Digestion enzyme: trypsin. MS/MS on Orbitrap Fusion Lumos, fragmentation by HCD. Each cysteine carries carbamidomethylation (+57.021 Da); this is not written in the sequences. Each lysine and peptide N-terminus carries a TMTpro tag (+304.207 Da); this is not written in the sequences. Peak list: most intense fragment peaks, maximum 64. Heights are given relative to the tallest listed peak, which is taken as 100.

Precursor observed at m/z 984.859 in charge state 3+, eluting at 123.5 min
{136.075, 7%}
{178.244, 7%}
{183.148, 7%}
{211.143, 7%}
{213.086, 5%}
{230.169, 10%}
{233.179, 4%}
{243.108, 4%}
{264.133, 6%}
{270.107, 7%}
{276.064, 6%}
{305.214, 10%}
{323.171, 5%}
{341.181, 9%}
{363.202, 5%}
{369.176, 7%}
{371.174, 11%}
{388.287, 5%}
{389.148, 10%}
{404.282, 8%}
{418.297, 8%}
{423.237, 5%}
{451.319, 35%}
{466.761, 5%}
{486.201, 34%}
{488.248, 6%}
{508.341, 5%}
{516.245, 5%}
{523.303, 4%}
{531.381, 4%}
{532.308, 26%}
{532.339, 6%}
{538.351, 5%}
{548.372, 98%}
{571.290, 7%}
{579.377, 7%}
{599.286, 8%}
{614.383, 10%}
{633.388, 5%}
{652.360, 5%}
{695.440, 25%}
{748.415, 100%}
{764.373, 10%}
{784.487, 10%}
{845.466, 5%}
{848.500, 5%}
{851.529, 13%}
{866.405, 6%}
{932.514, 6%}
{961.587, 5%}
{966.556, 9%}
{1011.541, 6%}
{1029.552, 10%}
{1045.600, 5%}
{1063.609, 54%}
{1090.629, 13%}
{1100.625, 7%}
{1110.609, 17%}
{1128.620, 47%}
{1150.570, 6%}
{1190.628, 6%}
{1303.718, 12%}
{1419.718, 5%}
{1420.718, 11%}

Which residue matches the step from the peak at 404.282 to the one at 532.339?
With a residue mass of 128.059, glutamine (Q) matches the gap of 128.057.

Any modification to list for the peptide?
Yes; deamidation on N16.

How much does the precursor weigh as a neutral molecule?
Evaluating 3 × (m/z − 1.00728) gives 2951.555 Da.

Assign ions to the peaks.
m/z 451.319: y1
m/z 548.372: y2
m/z 695.440: y3
m/z 851.529: y5
m/z 966.556: y6
m/z 1063.609: y7
m/z 532.308: y7^2
m/z 404.282: b1
m/z 532.339: b2
m/z 633.388: b3
m/z 748.415: b4
m/z 845.466: b5
m/z 1029.552: b7
m/z 1128.620: b8
m/z 1011.541: b7-H2O
m/z 1110.609: b8-H2O
m/z 1100.625: a8
m/z 183.148: internal-PI-CO
m/z 211.143: internal-PI
m/z 213.086: internal-DP
m/z 270.107: internal-PN[+0.9840]G
m/z 276.064: internal-CD
m/z 369.176: internal-PN[+0.9840]GV
m/z 371.174: internal-PIC
m/z 389.148: internal-ICD
m/z 486.201: internal-PICD
m/z 516.245: internal-PN[+0.9840]GVF
m/z 599.286: internal-PICDL
m/z 136.075: immonium Y
m/z 305.214: tag ion

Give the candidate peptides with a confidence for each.
VQTDPPSVPICDLYPN[+0.9840]GVFPK
Reliability: 99%

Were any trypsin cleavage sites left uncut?
None present.

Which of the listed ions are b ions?
b1, b2, b3, b4, b5, b7 and b8.

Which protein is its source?
Methionine aminopeptidase 2 (METAP2, P50579), residues 111 to 131.